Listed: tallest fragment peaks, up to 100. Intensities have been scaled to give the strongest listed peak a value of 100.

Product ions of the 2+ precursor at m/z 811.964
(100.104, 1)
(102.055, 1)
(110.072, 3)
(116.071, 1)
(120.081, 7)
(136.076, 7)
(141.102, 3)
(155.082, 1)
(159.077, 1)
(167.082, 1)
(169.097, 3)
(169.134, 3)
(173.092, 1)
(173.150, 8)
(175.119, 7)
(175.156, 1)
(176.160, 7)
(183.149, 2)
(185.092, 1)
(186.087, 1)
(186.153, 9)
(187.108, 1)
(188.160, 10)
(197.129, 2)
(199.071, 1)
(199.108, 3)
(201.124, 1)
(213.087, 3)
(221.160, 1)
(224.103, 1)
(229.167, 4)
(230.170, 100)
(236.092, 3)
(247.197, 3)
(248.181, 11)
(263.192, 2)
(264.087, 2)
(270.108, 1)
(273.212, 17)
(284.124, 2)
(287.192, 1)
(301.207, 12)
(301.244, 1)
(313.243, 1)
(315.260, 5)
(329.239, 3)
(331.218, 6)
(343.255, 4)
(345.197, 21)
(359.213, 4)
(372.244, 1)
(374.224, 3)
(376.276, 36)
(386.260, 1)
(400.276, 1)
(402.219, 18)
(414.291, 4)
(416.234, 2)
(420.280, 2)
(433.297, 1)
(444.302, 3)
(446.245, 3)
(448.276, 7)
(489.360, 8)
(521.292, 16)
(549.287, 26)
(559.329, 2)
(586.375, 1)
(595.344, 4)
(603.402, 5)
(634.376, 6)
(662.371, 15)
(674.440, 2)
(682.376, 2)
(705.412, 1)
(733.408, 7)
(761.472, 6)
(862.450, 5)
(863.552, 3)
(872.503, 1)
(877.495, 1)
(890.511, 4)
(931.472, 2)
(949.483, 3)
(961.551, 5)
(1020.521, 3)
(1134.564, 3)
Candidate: (tmt)-DGFLAESANIK(tmt)
Conf.: 0.99
PTMs: a TMT 6/10/11-plex tag on the N-terminus and a TMT 6/10/11-plex tag on K11 | Molecular formula: C67[13C]8H121N15[15N]2O22 | Intensity explained: 60% | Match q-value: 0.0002 | Source protein: Nodulation protein E (EMIHUDRAFT_461962, R1D916) | Position in protein: 386-396 | Protein's organism: Emiliania huxleyi | Observed mass: 1621.913 Da | Stretches of unproven order: none
Annotation: 102.055 -> immonium E | 120.081 -> immonium F | 230.170 -> cleaved tag | 345.197 -> b1 | 374.224 -> a2 | 376.276 -> y1 | 402.219 -> b2 | 489.360 -> y2 | 521.292 -> a3 | 549.287 -> b3 | 586.375 -> y3-NH3 | 603.402 -> y3 | 634.376 -> a4 | 662.371 -> b4 | 674.440 -> y4 | 705.412 -> a5 | 733.408 -> b5 | 761.472 -> y5 | 862.450 -> b6 | 872.503 -> y6-H2O | 890.511 -> y6 | 931.472 -> b7-H2O | 949.483 -> b7 | 961.551 -> y7 | 1020.521 -> b8 | 1134.564 -> b9

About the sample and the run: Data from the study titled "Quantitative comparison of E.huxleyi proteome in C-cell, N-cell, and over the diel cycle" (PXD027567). Taxonomy: Emiliania huxleyi. Cells sonicated in SDS buffer, FASP/on-filter tryptic digest, TMT labelling, C18 desalting; nanoLC (EASY-nLC 1000, C18, 4 h gradient) on Q Exactive HF. Digestion of the proteins employed trypsin. How were the spectra acquired? On Q Exactive HF, using HCD.